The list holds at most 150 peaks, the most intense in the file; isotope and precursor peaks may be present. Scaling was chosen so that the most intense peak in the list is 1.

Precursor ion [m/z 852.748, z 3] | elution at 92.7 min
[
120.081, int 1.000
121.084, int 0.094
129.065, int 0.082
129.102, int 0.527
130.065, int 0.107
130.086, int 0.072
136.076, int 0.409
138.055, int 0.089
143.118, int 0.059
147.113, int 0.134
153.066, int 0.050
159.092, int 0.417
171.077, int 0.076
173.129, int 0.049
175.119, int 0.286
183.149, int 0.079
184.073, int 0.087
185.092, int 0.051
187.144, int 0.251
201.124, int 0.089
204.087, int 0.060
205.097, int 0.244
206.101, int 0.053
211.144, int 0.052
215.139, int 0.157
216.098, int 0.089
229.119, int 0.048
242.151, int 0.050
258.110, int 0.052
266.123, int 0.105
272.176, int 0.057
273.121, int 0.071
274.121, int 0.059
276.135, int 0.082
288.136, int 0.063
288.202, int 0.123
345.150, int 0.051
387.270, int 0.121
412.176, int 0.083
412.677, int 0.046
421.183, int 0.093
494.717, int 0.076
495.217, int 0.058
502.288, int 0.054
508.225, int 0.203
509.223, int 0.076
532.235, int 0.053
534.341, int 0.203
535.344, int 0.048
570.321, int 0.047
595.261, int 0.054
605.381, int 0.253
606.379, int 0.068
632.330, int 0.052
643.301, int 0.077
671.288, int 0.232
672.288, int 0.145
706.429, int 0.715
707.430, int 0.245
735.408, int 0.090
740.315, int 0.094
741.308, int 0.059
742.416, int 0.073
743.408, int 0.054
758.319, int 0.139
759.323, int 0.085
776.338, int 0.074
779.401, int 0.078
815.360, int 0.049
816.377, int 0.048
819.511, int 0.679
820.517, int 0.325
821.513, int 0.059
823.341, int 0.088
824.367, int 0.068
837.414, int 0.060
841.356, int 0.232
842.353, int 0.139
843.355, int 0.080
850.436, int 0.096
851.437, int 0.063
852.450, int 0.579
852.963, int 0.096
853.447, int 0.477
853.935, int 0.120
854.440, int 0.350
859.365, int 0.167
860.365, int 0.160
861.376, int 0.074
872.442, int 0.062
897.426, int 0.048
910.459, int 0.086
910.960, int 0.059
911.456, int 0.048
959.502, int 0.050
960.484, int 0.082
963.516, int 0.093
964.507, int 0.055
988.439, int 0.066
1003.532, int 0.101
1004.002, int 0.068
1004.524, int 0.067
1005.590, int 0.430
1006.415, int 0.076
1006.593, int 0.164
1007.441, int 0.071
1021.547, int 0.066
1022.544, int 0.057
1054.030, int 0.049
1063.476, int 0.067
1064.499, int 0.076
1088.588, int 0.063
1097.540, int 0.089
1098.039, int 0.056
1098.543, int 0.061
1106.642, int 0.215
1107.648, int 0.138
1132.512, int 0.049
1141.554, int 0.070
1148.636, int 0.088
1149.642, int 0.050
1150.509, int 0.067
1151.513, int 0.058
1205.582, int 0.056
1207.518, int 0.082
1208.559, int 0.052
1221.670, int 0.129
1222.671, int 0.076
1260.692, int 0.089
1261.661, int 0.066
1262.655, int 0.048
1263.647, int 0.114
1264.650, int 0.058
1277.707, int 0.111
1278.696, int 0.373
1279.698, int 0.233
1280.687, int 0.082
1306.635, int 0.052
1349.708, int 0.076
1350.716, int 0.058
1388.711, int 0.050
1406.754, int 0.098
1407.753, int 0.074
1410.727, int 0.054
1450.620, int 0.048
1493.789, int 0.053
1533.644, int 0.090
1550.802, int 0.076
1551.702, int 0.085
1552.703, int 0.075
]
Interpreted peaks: y1 +R = 175.119, y2 +L = 288.202, y3 +V = 387.270, y4 +F = 534.341, y5 +A = 605.381, y6 +T = 706.429, y7 +L = 819.511, y8 +W = 1005.590, y9 +T = 1106.642, y10 +N[Deamidated] = 1221.670, y11 +G = 1278.696, y12 +A = 1349.708, y13 +G = 1406.754, y14 +S = 1493.789, y15 +G = 1550.802, b2 +HQ = 266.123, b5 +NGA = 508.225, b6 +Y = 671.288, b7 +S = 758.319, b8 +T = 859.365, b10 +FG = 1063.476, b10++ = 532.235, b11 +S = 1150.509, b12 +G = 1207.518, b15 +AGN[Deamidated] = 1450.620, b16++ +T = 776.338, y11-H2O = 1260.692, y11-NH3 = 1261.661, y13-H2O = 1388.711, b7-H2O = 740.315, b7-NH3 = 741.308, b8-H2O = 841.356, b8-H2O++ = 421.183, b9-H2O = 988.439, b9-H2O++ = 494.717, b12-H2O++ = 595.261, b16-H2O = 1533.644, a6 = 643.301, GA internal = 129.065, LT-CO internal = 187.144, FG internal = 205.097, LT internal = 215.139, SGA internal = 216.098, GSGA internal = 273.121, TW internal = 288.136, immonium F = 120.081, immonium Y = 136.076, immonium W = 159.092, immonium F isotope = 121.084, FG internal isotope = 206.101, b9-H2O++ isotope = 495.217, y4 isotope = 535.344, y5 isotope = 606.379, b6 isotope = 672.288, y6 isotope = 707.430, b7 isotope = 759.323, y7 isotope = 820.517, y7 2nd isotope = 821.513, b8-H2O isotope = 842.353, b8-H2O 2nd isotope = 843.355, b8 isotope = 860.365, b8 2nd isotope = 861.376, y8 isotope = 1006.593, y9 isotope = 1107.648, b11 isotope = 1151.513, y10 isotope = 1222.671, y11-NH3 isotope = 1262.655, y11 isotope = 1279.698, y12 isotope = 1350.716, y13 isotope = 1407.753
Matches:
- HQNGAYSTFGSGAGN[Deamidated]TWLTAFVLR - 0.99
Molecular formula: C115H166N32O35
Monoisotopic mass: 2555.2193 Da
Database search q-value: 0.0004
Order taken from the database: H1-Q2, N3-A5

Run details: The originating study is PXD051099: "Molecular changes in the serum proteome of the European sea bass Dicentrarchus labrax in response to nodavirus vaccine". Sample organism: Dicentrarchus labrax. Recorded for this sample: material: blood serum. Digestion of the proteins employed trypsin. Instrument: Orbitrap Exploris 480.